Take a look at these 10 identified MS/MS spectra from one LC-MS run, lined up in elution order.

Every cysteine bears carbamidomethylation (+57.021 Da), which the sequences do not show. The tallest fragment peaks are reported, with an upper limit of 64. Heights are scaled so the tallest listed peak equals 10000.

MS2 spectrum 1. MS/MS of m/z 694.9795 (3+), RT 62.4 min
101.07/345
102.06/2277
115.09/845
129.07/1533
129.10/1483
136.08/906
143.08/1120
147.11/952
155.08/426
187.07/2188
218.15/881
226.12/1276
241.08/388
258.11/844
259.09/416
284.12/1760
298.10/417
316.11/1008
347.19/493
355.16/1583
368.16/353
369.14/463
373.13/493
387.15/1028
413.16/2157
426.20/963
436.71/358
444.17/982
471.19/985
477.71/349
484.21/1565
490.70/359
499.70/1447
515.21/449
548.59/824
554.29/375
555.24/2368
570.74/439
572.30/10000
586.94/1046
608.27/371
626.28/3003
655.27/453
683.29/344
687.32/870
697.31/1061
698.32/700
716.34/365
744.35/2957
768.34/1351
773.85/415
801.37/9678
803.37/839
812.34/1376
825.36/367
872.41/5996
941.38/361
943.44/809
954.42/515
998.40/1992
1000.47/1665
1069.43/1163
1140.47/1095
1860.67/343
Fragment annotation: y1 +K 147.11; y2 +A 218.15; y3 +E 347.19; y5 +PQ 572.30; y6 +D 687.32; y7 +G 744.35; y8 +G 801.37; y9 +A 872.41; y9²⁺ 436.71; y10 +A 943.44; y11 +G 1000.47; b2 +AA 143.08; b5 +PGE 426.20; b6 +E 555.24; b7 +A 626.28; b8 +A 697.31; b9 +A 768.34; b10 +G 825.36; b11 +E 954.42; b13 +EG 1140.47; y1-H2O 129.10; y5-H2O 554.29; b7-H2O 608.27; a2 115.09; int. AG 129.07; int. PG 155.08; int. GE 187.07; int. PQ 226.12; int. EE-H2O 241.08; int. QE 258.11; int. EE 259.09; int. PGE 284.12; int. GEE-H2O 298.10; int. GEE 316.11; int. PQE 355.16; int. GEEG 373.13; int. GEEA 387.15; int. PGEE 413.16; int. PGEEA 484.21; Imm-Q 101.07; Imm-E 102.06
Proposed peptides:
  AAPGEEAAAGEEGAAGGDPQEAK (prob. 99%)
Source protein: Myristoylated alanine-rich C-kinase substrate (MARCKS, P29966)
Measured neutral mass: 2081.917 Da

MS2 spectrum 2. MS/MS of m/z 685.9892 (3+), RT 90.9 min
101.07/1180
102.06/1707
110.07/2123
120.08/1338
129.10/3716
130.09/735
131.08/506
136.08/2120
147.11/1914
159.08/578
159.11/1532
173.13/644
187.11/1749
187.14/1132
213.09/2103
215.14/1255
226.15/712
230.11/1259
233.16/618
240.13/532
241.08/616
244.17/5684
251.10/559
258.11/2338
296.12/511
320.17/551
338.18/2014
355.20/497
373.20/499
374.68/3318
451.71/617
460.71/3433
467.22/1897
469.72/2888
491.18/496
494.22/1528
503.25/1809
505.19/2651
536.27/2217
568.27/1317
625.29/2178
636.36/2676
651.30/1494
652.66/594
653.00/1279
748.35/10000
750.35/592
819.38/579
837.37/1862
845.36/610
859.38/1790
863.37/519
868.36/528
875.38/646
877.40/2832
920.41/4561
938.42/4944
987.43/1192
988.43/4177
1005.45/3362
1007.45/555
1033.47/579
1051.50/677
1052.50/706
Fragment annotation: y1 +K 147.11; y2 +P 244.17; y3 +E 373.20; y3²⁺ 187.11; y4 +Y 536.27; y5 +D 651.30; y6 +P 748.35; y6²⁺ 374.68; y7 +E 877.40; y8 +Q 1005.45; b3 +SIH 338.18; b4 +E 467.22; b5 +T 568.27; b6 +G 625.29; b8 +PD 837.37; b9 +T 938.42; b9²⁺ 469.72; b10 +I 1051.50; y1-H2O 129.10; y1-NH3 130.09; y2-H2O 226.15; y3-H2O 355.20; y7-H2O 859.38; y8-H2O 987.43; y8-NH3 988.43; y8-H2O²⁺ 494.22; b3-H2O 320.17; b9-H2O 920.41; b9-H2O²⁺ 460.71; a2 173.13; int. TG-CO 131.08; int. TG 159.08; int. TI-CO 187.14; int. PD 213.09; int. TI 215.14; int. QE-CO 230.11; int. QE 258.11; int. EPDY 505.19; Imm-Q 101.07; Imm-E 102.06; Imm-H 110.07; Imm-Y 136.08; b10 isotope 1052.50
Proposed peptides:
  SIHETGPDTIQEPDYEPK (prob. 99%)
Source protein: V-set and immunoglobulin domain-containing protein 1 (VSIG1, Q86XK7)
Measured neutral mass: 2054.946 Da

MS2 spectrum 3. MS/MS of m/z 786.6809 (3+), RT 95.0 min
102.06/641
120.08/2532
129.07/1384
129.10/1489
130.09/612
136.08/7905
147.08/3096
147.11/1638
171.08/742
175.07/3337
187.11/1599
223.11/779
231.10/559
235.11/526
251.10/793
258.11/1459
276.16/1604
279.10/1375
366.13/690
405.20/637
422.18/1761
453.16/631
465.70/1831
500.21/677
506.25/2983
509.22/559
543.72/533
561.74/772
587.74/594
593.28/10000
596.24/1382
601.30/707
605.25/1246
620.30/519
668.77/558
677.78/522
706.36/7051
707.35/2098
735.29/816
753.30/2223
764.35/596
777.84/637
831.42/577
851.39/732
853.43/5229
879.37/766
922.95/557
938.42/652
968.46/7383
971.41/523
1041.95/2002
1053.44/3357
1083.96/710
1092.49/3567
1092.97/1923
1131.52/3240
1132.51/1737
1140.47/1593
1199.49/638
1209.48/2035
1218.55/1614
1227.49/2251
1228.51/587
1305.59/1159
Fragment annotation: y1 +K 147.11; y2 +E 276.16; y3 +E 405.20; y4 +T 506.25; y5 +S 593.28; y6 +L 706.36; y7 +F 853.43; y8 +D 968.46; y9 +Y 1131.52; y10 +S 1218.55; y11 +S 1305.59; y20²⁺ 1092.49; b2 +SS 175.07; b6 620.30; b8 +SG 764.35; b9 +S 851.39; b10 +S 938.42; b11 +D 1053.44; b12 +S 1140.47; b13 +S 1227.49; b15²⁺ +YD 753.30; b20²⁺ 1041.95; y1-H2O 129.10; y1-NH3 130.09; y20-NH3²⁺ 1083.96; b3-H2O 258.11; b12-H2O²⁺ 561.74; b13-H2O 1209.48; b13-H2O²⁺ 605.25; a2 147.08; int. SY-CO 223.11; int. TE 231.10; int. SY 251.10; int. YD 279.10; int. SYD 366.13; int. DSSY 453.16; Imm-E 102.06; Imm-F 120.08; Imm-Y 136.08
Proposed peptides:
  SSTSTRSGSSDSSYDFLSTEEK (prob. 99%)
Source protein: Specifically androgen-regulated gene protein (SARG, Q9BW04)
Measured neutral mass: 2357.021 Da

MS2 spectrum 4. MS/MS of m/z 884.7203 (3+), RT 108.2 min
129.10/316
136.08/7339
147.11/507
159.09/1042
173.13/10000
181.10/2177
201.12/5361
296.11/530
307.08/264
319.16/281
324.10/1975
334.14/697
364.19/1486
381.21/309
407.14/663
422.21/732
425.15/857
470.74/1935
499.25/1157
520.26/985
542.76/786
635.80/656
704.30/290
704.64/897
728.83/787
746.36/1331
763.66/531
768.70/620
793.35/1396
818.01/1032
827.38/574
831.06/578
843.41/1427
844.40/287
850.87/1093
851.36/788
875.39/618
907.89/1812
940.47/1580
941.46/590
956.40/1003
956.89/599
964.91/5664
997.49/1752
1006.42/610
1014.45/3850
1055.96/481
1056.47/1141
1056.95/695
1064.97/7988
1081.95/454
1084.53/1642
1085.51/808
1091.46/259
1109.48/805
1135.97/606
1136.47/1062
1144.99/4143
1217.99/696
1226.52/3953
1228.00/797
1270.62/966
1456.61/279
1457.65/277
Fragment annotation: y1 +K 147.11; y4 +CRG 520.26; y6 +PE 746.36; y7 +P 843.41; y7²⁺ 422.21; y8 +P 940.47; y8²⁺ 470.74; y9 +G 997.49; y9²⁺ 499.25; y10 +S 1084.53; y10²⁺ 542.76; y11²⁺ +W 635.80; y13²⁺ +GE 728.83; y14²⁺ +E 793.35; y15²⁺ +D 850.87; y16²⁺ +N 907.89; y17²⁺ +N 964.91; y18²⁺ +V 1014.45; y19²⁺ +T 1064.97; y20²⁺ +C 1144.99; y20³⁺ 763.66; y21²⁺ +Y 1226.52; y21³⁺ 818.01; b2 +SI 201.12; b3 +Y 364.19; y1-H2O 129.10; y17-NH3²⁺ 956.40; y19-H2O²⁺ 1055.96; y19-NH3²⁺ 1056.47; y20-H2O²⁺ 1135.97; y20-NH3²⁺ 1136.47; a2 173.13; int. YC-CO 296.11; int. YC 324.10; int. YCT-H2O 407.14; int. YCT 425.15; Imm-Y 136.08; Imm-W 159.09
Proposed peptides:
  SIYCTVNNDEGEWSGPPPECRGK (prob. 99%)
Source protein: Complement decay-accelerating factor (CD55, P08174)
Measured neutral mass: 2651.139 Da

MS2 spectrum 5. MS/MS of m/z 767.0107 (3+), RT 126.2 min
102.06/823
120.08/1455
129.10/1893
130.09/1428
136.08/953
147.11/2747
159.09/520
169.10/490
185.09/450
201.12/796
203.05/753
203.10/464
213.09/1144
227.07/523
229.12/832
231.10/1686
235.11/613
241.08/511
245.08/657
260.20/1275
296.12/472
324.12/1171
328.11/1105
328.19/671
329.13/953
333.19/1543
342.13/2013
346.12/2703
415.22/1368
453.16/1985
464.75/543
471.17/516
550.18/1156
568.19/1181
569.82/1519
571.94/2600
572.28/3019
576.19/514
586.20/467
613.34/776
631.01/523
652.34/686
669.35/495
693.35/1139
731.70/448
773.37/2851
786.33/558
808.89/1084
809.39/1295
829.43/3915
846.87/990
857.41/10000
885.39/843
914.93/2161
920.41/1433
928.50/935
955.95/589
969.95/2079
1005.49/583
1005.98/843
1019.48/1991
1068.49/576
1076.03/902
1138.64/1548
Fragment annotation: y1 +K 147.11; y2 +W 333.19; y6 829.43; y6²⁺ 415.22; y7 +V 928.50; y7²⁺ 464.75; y9 +PI 1138.64; y9²⁺ 569.82; y10²⁺ +S 613.34; y11²⁺ +C 693.35; y12²⁺ +C 773.37; y13²⁺ +A 808.89; y14²⁺ +P 857.41; y15²⁺ +D 914.93; b2 +[Gln->pyro-Glu]-QE 241.08; b3 +T 342.13; b4 +E 471.17; b5 +D 586.20; y1-H2O 129.10; y1-NH3 130.09; b3-H2O 324.12; b4-H2O 453.16; b5-H2O 568.19; a2 213.09; int. PA 169.10; int. SP 185.09; int. ET-CO 203.10; int. ED-H2O 227.07; int. ET 231.10; int. ED 245.08; int. TED-H2O 328.11; int. PAC 329.13; int. TED 346.12; int. PACCS 576.19; Imm-E 102.06; Imm-W 159.09; y13²⁺ isotope 809.39
Proposed peptides:
  [Gln->pyro-Glu]-QETEDPACCSPIVPRNEWK (prob. 99%)
Source protein: Peptidoglycan recognition protein 1 (PGLYRP1, O75594)
Measured neutral mass: 2298.010 Da

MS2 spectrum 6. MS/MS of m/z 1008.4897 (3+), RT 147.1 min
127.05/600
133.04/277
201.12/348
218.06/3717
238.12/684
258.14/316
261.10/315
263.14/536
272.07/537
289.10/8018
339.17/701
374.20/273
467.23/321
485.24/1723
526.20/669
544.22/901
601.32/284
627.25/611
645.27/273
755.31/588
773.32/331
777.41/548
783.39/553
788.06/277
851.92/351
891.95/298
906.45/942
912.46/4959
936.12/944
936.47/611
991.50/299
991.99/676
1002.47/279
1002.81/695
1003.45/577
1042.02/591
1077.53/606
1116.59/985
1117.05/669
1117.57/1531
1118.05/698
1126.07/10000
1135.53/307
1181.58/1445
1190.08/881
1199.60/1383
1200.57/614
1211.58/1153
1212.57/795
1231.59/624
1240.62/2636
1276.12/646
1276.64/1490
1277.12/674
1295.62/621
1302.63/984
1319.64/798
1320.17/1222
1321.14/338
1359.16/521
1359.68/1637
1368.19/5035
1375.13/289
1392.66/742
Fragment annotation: y9 1116.59; y17²⁺ 991.50; y18²⁺ +T 1042.02; y19²⁺ +A 1077.53; y20²⁺ +P 1126.07; y21²⁺ +Q 1190.08; y22²⁺ +T 1240.62; y24²⁺ +SA 1319.64; y25²⁺ +P 1368.19; y25³⁺ 912.46; b2 +CG 218.06; b3 +A 289.10; b6 +PSA 544.22; b7 +T 645.27; b8 +Q 773.32; y2-H2O 258.14; y20-H2O²⁺ 1117.05; y20-NH3²⁺ 1117.57; y21-NH3²⁺ 1181.58; y25-H2O²⁺ 1359.16; y25-NH3²⁺ 1359.68; b6-H2O 526.20; b7-H2O 627.25; b8-H2O 755.31; a1 133.04; a3 261.10; parent-H2O³⁺ 1002.47; parent-NH3³⁺ 1002.81; int. PSATQ 485.24
Proposed peptides:
  CGAPSATQPATAETQHIADQVRSQLEEK (prob. 90%)
Source protein: Cystatin-B (CSTB, P04080)
Measured neutral mass: 3022.447 Da

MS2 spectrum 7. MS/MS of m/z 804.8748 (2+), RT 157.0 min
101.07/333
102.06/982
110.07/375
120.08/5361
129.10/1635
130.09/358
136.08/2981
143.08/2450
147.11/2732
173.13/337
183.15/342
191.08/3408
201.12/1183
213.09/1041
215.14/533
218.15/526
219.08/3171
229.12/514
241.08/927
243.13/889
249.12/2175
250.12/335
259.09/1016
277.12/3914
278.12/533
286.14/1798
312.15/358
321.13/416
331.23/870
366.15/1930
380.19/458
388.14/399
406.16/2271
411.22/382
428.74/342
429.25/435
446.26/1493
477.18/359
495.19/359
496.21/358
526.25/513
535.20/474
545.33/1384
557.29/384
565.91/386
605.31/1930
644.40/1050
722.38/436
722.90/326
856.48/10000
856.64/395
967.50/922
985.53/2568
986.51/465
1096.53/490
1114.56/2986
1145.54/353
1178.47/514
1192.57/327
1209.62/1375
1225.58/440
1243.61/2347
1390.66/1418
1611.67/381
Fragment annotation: y1 +K 147.11; y2 +A 218.15; y3 +L 331.23; y4 +D 446.26; y5 +V 545.33; y6 +V 644.40; y8 +PD 856.48; y8²⁺ 428.74; y9 +E 985.53; y10 +E 1114.56; y11 +E 1243.61; y12 +F 1390.66; b2 +SM 219.08; b3 +F 366.15; b4 +E 495.19; y1-H2O 129.10; y1-NH3 130.09; y2-NH3 201.12; y9-H2O 967.50; y11-H2O 1225.58; b4-H2O 477.18; a2 191.08; int. PD 213.09; int. DL 229.12; int. EE-H2O 241.08; int. FE-CO 249.12; int. EE 259.09; int. FE 277.12; int. PDV 312.15; int. EEE 388.14; int. FEE 406.16; int. PDVV 411.22; int. PDVVD 526.25; int. FEEE 535.20; Imm-E 102.06; Imm-F 120.08
Proposed peptides:
  SMFEEEPDVVDLAK (prob. 99%)
Source protein: Leucyl-cystinyl aminopeptidase (LNPEP, Q9UIQ6)
Measured neutral mass: 1607.735 Da

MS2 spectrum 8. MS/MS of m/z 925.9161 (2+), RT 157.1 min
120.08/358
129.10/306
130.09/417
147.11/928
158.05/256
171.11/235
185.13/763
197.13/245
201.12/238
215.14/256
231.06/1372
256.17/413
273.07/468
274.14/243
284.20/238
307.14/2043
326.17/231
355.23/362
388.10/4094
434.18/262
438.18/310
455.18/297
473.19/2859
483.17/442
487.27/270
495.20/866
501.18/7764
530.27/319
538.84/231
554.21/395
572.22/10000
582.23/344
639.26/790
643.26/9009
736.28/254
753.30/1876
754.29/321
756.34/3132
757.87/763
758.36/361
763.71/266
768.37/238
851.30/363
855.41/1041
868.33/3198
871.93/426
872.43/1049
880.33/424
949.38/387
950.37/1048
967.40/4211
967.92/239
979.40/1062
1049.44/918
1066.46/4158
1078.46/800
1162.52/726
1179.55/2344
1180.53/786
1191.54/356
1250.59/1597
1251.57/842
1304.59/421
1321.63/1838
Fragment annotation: y1 +K 147.11; y2 +C 307.14; y3 +M 438.18; y4 +G 495.20; y5 +S 582.23; y6 +G 639.26; y7 +N 753.30; y8 +D 868.33; y9 +V 967.40; y10 +V 1066.46; y11 +L 1179.55; y12 +A 1250.59; b1 +[Acetyl]-D 158.05; y1-H2O 129.10; y1-NH3 130.09; y8-NH3 851.30; y9-H2O 949.38; y9-NH3 950.37; y10-NH3 1049.44; y11-NH3 1162.52; b12-H2O 1251.57; int. ALV 284.20
Proposed peptides:
  [Acetyl]-DNELSALVVDNGSGMCK (prob. 99%)
Source protein: Beta-actin-like protein 2 (ACTBL2, Q562R1)
Measured neutral mass: 1849.818 Da

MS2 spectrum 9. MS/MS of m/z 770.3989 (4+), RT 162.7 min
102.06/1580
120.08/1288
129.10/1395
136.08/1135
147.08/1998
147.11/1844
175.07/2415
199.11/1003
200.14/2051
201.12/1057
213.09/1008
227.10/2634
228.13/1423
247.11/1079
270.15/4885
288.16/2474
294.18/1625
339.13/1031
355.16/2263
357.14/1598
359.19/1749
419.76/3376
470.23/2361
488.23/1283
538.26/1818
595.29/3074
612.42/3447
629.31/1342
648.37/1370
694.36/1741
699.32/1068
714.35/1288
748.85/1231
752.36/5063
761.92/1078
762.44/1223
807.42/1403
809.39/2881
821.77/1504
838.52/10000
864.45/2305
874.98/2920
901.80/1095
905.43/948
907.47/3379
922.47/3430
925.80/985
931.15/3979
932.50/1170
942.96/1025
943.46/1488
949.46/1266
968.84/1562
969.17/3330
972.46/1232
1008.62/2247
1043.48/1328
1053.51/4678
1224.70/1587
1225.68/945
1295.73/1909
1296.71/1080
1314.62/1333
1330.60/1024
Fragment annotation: y1 +K 147.11; y5 612.42; y7 +PE 838.52; y7²⁺ 419.76; y9 +GL 1008.62; y11 +SE 1224.70; y12 +A 1295.73; y12²⁺ 648.37; y14²⁺ +QV 761.92; y16²⁺ +PE 874.98; y24³⁺ 864.45; y25³⁺ +E 907.47; y26³⁺ +A 931.15; y27³⁺ +L 968.84; b2 +SS 175.07; b3 +L 288.16; b4 +A 359.19; b5 +E 488.23; b13 1330.60; b14²⁺ +P 714.35; y1-H2O 129.10; y3-NH3²⁺ 200.14; b3-H2O 270.15; b5-H2O 470.23; a2 147.08; int. PE-CO 199.11; int. SL 201.12; int. PE 227.10; int. QV 228.13; int. PEQ 355.16; Imm-E 102.06; y27³⁺ isotope 969.17
Proposed peptides:
  SSLAEEAARATENPEQVASEGLPEPVLRK (prob. 90%)
Source protein: Large ribosomal subunit protein uL4m (MRPL4, Q9BYD3)
Measured neutral mass: 3077.566 Da

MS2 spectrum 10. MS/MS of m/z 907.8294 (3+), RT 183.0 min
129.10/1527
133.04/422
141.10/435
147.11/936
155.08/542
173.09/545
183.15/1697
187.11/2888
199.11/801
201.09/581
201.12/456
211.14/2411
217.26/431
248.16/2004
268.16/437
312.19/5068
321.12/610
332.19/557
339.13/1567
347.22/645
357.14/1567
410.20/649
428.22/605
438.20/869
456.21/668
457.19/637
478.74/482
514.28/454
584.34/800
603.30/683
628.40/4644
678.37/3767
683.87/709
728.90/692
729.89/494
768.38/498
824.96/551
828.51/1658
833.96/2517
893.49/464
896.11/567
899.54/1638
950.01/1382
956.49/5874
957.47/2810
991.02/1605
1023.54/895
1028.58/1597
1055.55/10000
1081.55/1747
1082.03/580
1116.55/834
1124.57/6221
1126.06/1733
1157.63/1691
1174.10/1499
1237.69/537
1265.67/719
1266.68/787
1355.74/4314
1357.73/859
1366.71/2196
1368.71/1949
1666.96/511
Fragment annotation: y1 +K 147.11; y2 +T 248.16; y3 +V 347.22; y6 +PLA 628.40; y8 +SL 828.51; y9 +A 899.54; y10 +E 1028.58; y11 +E 1157.63; y13 +PT 1355.74; y13²⁺ 678.37; y14²⁺ +T 728.90; y16²⁺ +PL 833.96; b9 956.49; b9²⁺ 478.74; b10 +V 1055.55; b12 +PL 1265.67; b13 +T 1366.71; b13²⁺ 683.87; y1-H2O 129.10; y4-NH3²⁺ 201.12; y16-H2O²⁺ 824.96; a12 1237.69; int. EA-CO 173.09; int. PL-CO 183.15; int. TP 199.11; int. EA 201.09; int. PL 211.14; int. PLT 312.19; int. PTEE 457.19
Proposed peptides:
  SALRDNLGEVPLTPTEEASLPLAVTK (prob. 90%)
Source protein: Neurobeachin-like protein 2 (NBEAL2, Q6ZNJ1)
Measured neutral mass: 2720.466 Da

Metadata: Origin (species): Homo sapiens. The sample: material: colorectal tissue, microdissected cells (FFPE); clinical group: cancer. Peptide fragmentation: HCD.